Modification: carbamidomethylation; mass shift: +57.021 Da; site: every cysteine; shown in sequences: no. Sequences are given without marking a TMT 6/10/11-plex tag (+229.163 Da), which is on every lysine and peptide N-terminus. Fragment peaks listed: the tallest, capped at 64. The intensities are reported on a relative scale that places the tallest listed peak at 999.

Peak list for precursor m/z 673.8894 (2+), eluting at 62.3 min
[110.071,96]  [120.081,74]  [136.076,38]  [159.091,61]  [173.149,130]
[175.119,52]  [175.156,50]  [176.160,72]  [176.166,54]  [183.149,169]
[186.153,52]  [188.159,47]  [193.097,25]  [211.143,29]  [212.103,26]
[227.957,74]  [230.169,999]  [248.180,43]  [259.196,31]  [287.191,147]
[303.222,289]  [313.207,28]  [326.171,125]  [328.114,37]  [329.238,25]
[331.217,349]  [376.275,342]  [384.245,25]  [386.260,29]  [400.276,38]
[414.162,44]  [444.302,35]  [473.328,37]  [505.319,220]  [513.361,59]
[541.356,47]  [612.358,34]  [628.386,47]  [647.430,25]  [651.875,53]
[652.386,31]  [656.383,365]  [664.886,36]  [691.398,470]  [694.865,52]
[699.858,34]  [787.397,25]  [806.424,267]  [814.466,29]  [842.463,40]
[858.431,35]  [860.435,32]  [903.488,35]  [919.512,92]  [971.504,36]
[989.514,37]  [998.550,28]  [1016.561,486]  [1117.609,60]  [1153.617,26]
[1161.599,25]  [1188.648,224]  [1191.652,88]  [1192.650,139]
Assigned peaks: imm. W 159.091, int. PI-CO 183.149, int. PI 211.143, tag ion 230.169, a1 303.222, int. PID 326.171, b1 331.217, y1 376.275, a2 400.276, y2 505.319, a3 513.361, b3 541.356, a4 628.386, b4 656.383, precursor-H2O++ 664.886, y3 691.398, y4 806.424, a5 814.466, b5 842.463, y5 919.512, b6 971.504, y6-H2O 998.550, y6 1016.561
Suggested sequence: TPIDWEK (90%)
Calculated monoisotopic mass: 1345.7647 Da | Precursor mass error: -0.4 ppm | Share of listed intensity explained: 68% | Bonds covered: 6 of 6 | Order not shown by the fragments: none

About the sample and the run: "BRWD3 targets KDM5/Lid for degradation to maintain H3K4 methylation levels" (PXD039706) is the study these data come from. Origin (species): Drosophila melanogaster. The sample: material: embryos; time: 18-24 h after egg laying; extract: anti-HA immunoprecipitation; mixed conditions: BRWD3-HA IP and Oregon-R control IP, 3 replicates each. Proteins were cut into peptides with trypsin. Setup: Orbitrap Fusion, HCD.